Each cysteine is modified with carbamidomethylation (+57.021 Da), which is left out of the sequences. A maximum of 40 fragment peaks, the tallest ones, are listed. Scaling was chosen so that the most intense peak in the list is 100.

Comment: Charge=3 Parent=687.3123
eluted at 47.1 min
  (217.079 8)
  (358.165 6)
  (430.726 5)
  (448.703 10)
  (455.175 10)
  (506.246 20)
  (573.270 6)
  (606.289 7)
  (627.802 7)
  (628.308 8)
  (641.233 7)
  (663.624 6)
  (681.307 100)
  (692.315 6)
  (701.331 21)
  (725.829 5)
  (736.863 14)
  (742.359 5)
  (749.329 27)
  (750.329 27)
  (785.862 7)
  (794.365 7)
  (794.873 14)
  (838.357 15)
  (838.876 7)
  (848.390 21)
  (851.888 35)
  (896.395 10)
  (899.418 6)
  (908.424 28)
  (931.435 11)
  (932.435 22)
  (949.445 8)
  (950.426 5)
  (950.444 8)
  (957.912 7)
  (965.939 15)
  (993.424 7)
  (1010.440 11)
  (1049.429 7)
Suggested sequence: EDLDDAFKDDRFPEYGK, confident
Mods: none
Molecular formula: C91H130N22O33
Explained intensity: 57%
Taxon: Homo sapiens
Measured neutral mass: 2058.915 Da
Stretches of unproven order: K8-D9, D10-K17
Peaks accounted for:
precursor-H2O+++: 681.307
y14++: 851.888
y15++: 908.424
y11++: 701.331
y8++: 506.246
b14-H2O++: 838.357
y16++: 965.939
y12++: 736.863
b4-H2O: 455.175
a2: 217.079
y10++ iso1: 628.308
y10++: 627.802
y13++: 794.365
y13-NH3++: 785.862
b6-H2O: 641.233
b9: 1049.429
b3: 358.165
y15-H2O++: 899.418
Probably mixed in: LYHSEAFTVNFGDTEEAK/3 at m/z 686.65, with y7 749.329, b7 848.390, y8 896.395, y9 1010.440

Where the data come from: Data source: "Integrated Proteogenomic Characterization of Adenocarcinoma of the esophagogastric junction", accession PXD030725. The sample was obtained from Homo sapiens. Conditions of this sample: material: esophagogastric junction tissue. The sample was digested using trypsin. The mass spectrometer used for acquisition was autoflex.